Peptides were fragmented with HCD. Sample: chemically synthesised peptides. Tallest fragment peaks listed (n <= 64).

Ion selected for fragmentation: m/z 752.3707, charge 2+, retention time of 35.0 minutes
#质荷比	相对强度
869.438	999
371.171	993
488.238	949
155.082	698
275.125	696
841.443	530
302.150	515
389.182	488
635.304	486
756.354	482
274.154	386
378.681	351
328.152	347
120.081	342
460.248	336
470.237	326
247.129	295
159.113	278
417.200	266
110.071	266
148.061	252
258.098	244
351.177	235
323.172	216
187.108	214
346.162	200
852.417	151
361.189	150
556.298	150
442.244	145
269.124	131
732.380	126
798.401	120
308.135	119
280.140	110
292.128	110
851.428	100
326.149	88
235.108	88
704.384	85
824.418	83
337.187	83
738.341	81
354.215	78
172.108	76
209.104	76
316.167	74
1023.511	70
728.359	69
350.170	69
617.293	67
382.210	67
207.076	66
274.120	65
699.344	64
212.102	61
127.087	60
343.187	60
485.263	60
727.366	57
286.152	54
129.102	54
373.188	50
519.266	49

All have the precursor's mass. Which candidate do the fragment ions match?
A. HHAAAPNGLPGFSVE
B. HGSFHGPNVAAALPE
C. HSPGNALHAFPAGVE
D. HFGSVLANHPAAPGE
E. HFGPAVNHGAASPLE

Best fit: A
Matched b and y ions by option: 12 for A, 1 for B, 2 for C, 1 for D and 1 for E.

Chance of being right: 99%
Annotated peaks: 148.06: y1 +E, 247.13: y2 +V, 635.30: y6, 275.13: b2 +HH, 346.16: b3 +A, 417.20: b4 +A, 488.24: b5 +A, 350.17: b7++ +PN, 756.35: b8 +G, 378.68: b8++, 869.44: b9 +L, 1023.51: b11 +PG, 617.29: y6-H2O, 328.15: b3-H2O, 738.34: b8-H2O, 851.43: b9-H2O, 852.42: b9-NH3, 728.36: a8, 841.44: a9, 127.09: internal PG-CO, 155.08: internal PG, 159.11: internal SV-CO, 187.11: internal SV, 209.10: internal HA, 212.10: internal PN, 235.11: internal FS, 269.12: internal PNG, 274.12: internal GFS-H2O, 280.14: internal HAA, 292.13: internal GFS, 302.15: internal PGF, 351.18: internal HAAA, 382.21: internal PNGL, 389.18: internal PGFS, 110.07: H immonium, 120.08: F immonium